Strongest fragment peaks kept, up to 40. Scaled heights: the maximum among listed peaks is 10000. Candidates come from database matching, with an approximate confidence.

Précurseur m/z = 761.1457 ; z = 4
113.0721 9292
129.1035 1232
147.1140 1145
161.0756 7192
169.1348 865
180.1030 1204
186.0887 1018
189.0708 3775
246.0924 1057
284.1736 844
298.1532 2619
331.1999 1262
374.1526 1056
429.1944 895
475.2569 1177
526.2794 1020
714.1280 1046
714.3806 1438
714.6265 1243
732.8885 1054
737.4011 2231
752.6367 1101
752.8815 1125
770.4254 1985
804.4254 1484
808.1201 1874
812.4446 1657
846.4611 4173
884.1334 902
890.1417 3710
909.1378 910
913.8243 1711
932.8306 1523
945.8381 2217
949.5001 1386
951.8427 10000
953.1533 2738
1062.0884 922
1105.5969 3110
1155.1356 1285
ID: GMGGAMDLVSSAKTKVVVTMEHSAKGNAHK
P(correct): 99%
Formula: C127H217N39O41S3
Theoretical neutral mass: 3040.5256 Da
Measured neutral mass: 3040.554 Da
Ions assigned: {"y1": 147.1140, "y2": 284.1736, "y5": 526.2794, "y8": 812.4446, "y9": 949.5001, "y9^2": 475.2569, "y15^2": 804.4254, "y20^2": 1062.0884, "y21^2": 1105.5969, "y21^3": 737.4011, "y22^2": 1155.1356, "y22^3": 770.4254, "y23^3": 808.1201, "y24^3": 846.4611, "y25^3": 890.1417, "y26^3": 913.8243, "y27^3": 932.8306, "y28^3": 951.8427, "y28^4": 714.1280, "b2": 189.0708, "b3": 246.0924, "b5": 374.1526, "y1-18": 129.1035, "a2": 161.0756, "int. NA": 186.0887, "y28^4 isotope": 714.3806, "y28^4 2nd isotope": 714.6265}

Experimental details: Species sampled: Homo sapiens. Protein cleavage by trypsin. The peptide ions were fragmented by HCD.